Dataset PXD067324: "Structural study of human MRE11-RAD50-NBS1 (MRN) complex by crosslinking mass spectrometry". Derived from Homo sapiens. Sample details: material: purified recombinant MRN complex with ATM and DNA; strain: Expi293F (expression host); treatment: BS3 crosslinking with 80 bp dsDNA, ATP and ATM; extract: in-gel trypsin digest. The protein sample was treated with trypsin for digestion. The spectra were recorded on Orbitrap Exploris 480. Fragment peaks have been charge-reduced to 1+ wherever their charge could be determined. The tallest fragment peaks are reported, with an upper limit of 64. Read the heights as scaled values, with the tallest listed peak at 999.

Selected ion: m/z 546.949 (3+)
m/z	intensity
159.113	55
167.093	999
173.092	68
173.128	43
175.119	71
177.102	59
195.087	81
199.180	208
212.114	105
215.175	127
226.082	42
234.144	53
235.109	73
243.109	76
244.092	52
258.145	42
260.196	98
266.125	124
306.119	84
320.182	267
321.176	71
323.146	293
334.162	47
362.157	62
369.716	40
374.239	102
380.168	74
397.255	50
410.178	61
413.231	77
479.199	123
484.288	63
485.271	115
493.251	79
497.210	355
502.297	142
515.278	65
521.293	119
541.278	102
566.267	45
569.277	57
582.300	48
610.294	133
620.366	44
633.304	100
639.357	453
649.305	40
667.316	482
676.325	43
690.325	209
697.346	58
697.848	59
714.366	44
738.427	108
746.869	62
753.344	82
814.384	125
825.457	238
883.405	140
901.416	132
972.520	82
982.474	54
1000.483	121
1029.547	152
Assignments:
* 260.20 = y2 +LK
* 374.24 = y3 +N
* 502.30 = y4 +Q
* 639.36 = y5 +H
* 320.18 = y5^2+
* 738.43 = y6 +V
* 369.72 = y6^2+
* 825.46 = y7 +S
* 413.23 = y7^2+
* 972.52 = y8 +F
* 1029.55 = y9 +G
* 515.28 = y9^2+
* 323.15 = b2 +H[Carbamidomethyl]Q
* 410.18 = b3 +S
* 497.21 = b4 +S
* 610.29 = b5 +I
* 667.32 = b6 +G
* 334.16 = b6^2+
* 814.38 = b7 +F
* 901.42 = b8 +S
* 1000.48 = b9 +V
* 569.28 = b10^2+ +H
* 633.30 = b11^2+ +Q
* 690.33 = b12^2+ +N
* 746.87 = b13^2+ +L
* 484.29 = y4-H2O
* 485.27 = y4-NH3
* 714.37 = y13-NH3^2+
* 306.12 = b2-NH3
* 479.20 = b4-H2O
* 649.31 = b6-H2O
* 883.41 = b8-H2O
* 982.47 = b9-H2O
* 167.09 = a1
* 582.30 = a5
* 541.28 = prec-NH3^3+
* 235.11 = int(FS)
* 243.11 = int(QN)
* 258.15 = int(SIG)
* 266.13 = int(HQ)
* 380.17 = int(HQN)
* 493.25 = int(HQNL)
Hits:
1) H[Carbamidomethyl]QSSIGFSVHQNLK, 0.75
2) [Carbamidomethyl]-HQSSIGFSVHQNLK, 0.15
The peaks do not settle the modification site.
Source protein: Serine-protein kinase ATM (ATM, Q13315); Residues: 674-687; Organism: Homo sapiens; Observed mass: 1637.825 Da